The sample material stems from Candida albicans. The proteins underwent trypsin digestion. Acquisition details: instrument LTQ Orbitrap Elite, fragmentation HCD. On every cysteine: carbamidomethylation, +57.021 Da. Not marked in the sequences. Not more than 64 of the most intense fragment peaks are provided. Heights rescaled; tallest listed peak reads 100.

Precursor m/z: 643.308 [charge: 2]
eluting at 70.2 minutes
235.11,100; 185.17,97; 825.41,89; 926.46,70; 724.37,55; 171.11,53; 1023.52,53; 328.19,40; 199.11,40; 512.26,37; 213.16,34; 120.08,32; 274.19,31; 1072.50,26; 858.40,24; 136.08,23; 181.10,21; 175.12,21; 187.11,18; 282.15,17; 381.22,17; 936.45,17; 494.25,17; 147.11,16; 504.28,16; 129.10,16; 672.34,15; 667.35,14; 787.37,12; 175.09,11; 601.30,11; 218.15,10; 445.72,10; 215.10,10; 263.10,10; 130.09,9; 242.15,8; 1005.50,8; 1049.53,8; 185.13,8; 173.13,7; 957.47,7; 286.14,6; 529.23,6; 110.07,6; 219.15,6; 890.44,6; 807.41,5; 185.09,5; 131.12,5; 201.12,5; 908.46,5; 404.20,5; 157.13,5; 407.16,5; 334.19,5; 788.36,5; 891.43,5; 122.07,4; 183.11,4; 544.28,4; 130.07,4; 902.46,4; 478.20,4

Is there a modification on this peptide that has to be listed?
Nope.

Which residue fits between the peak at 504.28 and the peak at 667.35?
They sit 163.07 apart, and that matches tyrosine (Y) (residue mass 163.06).

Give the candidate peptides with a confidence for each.
DFPTTGYTEVR
Estimated confidence: high

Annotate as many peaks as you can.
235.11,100 a2; 185.17,97 unknown; 825.41,89 y7; 926.46,70 y8; 724.37,55 y6; 171.11,53 internal-PT-CO; 1023.52,53 y9; 328.19,40 unknown; 199.11,40 internal-PT; 512.26,37 y9^2+; 213.16,34 unknown; 120.08,32 Imm-F; 274.19,31 y2; 1072.50,26 unknown; 858.40,24 unknown; 136.08,23 Imm-Y; 181.10,21 internal-PT-H2O; 175.12,21 y1; 187.11,18 unknown; 282.15,17 unknown; 381.22,17 unknown; 936.45,17 unknown; 494.25,17 unknown; 147.11,16 unknown; 504.28,16 y4; 129.10,16 unknown; 672.34,15 unknown; 667.35,14 y5; 787.37,12 unknown; 175.09,11 unknown; 601.30,11 unknown; 218.15,10 unknown; 445.72,10 unknown; 215.10,10 unknown; 263.10,10 b2; 130.09,9 unknown; 242.15,8 unknown; 1005.50,8 y9-H2O; 1049.53,8 unknown; 185.13,8 unknown; 173.13,7 unknown; 957.47,7 unknown; 286.14,6 unknown; 529.23,6 unknown; 110.07,6 unknown; 219.15,6 unknown; 890.44,6 unknown; 807.41,5 y7-H2O; 185.09,5 unknown; 131.12,5 unknown; 201.12,5 unknown; 908.46,5 y8-H2O; 404.20,5 y7-H2O^2+; 157.13,5 unknown; 407.16,5 unknown; 334.19,5 unknown; 788.36,5 unknown; 891.43,5 unknown; 122.07,4 unknown; 183.11,4 unknown; 544.28,4 unknown; 130.07,4 unknown; 902.46,4 unknown; 478.20,4 unknown

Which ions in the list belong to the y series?
y1, y2, y4, y5, y6, y7, y8 and y9.